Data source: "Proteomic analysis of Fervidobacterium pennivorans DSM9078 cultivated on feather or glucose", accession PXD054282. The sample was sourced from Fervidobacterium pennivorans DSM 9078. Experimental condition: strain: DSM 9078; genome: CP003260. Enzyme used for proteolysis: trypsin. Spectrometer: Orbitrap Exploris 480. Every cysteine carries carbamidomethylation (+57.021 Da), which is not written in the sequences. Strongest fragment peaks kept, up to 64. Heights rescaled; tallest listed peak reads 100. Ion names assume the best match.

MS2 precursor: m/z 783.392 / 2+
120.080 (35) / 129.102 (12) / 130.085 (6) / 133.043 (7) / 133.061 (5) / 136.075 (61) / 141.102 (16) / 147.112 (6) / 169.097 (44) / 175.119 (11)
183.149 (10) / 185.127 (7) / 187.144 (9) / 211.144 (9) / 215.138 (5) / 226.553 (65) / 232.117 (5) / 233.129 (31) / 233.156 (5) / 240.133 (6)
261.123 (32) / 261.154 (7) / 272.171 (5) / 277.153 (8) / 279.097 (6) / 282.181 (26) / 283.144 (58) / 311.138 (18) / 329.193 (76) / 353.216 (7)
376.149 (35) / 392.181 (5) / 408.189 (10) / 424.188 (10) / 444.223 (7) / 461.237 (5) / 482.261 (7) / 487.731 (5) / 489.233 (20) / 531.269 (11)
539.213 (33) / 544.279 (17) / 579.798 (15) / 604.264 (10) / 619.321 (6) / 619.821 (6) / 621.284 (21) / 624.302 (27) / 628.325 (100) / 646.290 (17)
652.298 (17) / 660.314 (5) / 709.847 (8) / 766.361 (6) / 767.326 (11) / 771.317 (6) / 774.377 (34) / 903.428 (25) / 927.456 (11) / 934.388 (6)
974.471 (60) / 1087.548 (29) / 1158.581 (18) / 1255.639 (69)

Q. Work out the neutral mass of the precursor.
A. The calculation (m/z − 1.00728) × 2 returns 1564.769 Da.

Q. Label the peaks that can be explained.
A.
120.080 → immonium F
136.075 → immonium Y
141.102 → int(PA-28)
169.097 → int(PA)
175.119 → y1
185.127 → int(AL)
233.129 → int(YP-28)
261.123 → int(YP)
272.171 → y2
282.181 → int(PAL)
283.144 → a2
311.138 → b2
329.193 → y3
353.216 → int(PALA)
408.189 → b3
444.223 → y4
482.261 → int(PALAE)
487.731 → y8^2
544.279 → y9^2
579.798 → y10^2
619.321 → y11-18^2
619.821 → y11-18^2 isotope
628.325 → y11^2
646.290 → y5
709.847 → y12^2
774.377 → y6
903.428 → y7
974.471 → y8
1087.548 → y9
1158.581 → y10
1255.639 → y11

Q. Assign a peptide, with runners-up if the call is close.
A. FYPALAEKW[+15.9949]DGPR, 0.90

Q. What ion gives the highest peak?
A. The signal at m/z 628.325 corresponds to y11^2, namely the last 11 residues (PALAEKWDGPR), charge 2+.

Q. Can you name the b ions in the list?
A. b2 and b3.